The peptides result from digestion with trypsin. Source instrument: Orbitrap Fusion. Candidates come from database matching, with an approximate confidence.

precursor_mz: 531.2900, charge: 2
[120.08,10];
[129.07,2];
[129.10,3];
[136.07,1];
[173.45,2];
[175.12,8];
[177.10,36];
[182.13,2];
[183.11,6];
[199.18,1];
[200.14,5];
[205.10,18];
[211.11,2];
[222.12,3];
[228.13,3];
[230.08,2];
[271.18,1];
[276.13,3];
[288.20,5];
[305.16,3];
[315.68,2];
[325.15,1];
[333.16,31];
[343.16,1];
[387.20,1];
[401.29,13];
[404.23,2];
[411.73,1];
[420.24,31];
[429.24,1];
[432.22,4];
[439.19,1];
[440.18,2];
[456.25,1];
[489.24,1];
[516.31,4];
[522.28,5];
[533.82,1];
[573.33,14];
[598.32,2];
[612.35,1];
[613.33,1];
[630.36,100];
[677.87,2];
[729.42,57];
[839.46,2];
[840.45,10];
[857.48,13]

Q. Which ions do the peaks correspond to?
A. 175.12 y1; 288.20 y2; 401.29 y3; 516.31 y4; 573.33 y5; 630.36 y6; 315.68 y6^2; 729.42 y7; 857.48 y8; 429.24 y8^2; 205.10 b2; 333.16 b3; 432.22 b4; 489.24 b5; 271.18 y2-NH3; 613.33 y6-NH3; 839.46 y8-H2O; 840.45 y8-NH3; 420.24 y8-H2O^2; 177.10 a2; 305.16 a3; 404.23 a4; 522.28 precursor-H2O^2; 200.14 QV-CO internal; 228.13 QV internal; 230.08 GGD internal; 276.13 FQ internal; 343.16 GGDL internal; 120.08 F immonium

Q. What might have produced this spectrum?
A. GFQVGGDLLR, probability 99%

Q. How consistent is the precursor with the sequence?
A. The theoretical m/z is 531.2905, which gives an error of -1.0 ppm.